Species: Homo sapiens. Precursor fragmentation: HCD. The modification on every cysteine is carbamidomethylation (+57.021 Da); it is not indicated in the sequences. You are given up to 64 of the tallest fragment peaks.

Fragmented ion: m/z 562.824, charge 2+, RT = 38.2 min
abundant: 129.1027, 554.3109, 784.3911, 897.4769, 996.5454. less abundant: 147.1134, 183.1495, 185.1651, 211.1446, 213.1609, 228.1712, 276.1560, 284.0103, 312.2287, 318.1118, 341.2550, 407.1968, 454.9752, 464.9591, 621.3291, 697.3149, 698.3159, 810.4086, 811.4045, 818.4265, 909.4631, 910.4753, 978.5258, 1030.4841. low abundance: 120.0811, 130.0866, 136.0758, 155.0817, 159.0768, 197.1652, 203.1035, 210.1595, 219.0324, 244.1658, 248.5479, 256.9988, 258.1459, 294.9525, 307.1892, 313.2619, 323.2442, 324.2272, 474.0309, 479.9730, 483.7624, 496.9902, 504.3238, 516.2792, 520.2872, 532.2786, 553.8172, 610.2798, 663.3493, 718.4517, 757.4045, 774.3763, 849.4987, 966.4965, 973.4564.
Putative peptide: KVIYTLMEK (confident)
Chemical formula: C52H89N11O14S
Calculated monoisotopic mass: 1123.6311 Da
Share of listed intensity explained: 72%
Observed mass: 1123.633 Da
Residues the ladder does not order: T5-L6
Ions assigned: 129.1027: y1-H2O, 130.0866: y1-NH3, 136.0758: immonium Y, 147.1134: y1, 185.1651: int. VI-CO, 210.1595: b2-H2O, 211.1446: b2-NH3, 213.1609: int. VI, 228.1712: b2, 258.1459: y2-H2O, 276.1560: y2, 313.2619: a3, 323.2442: b3-H2O, 324.2272: b3-NH3, 341.2550: b3, 407.1968: y3, 504.3238: b4, 553.8172: prec-H2O(2+), 554.3109: prec-NH3(2+), 621.3291: y5, 718.4517: b6, 784.3911: y6, 849.4987: b7, 897.4769: y7, 978.5258: b8, 996.5454: y8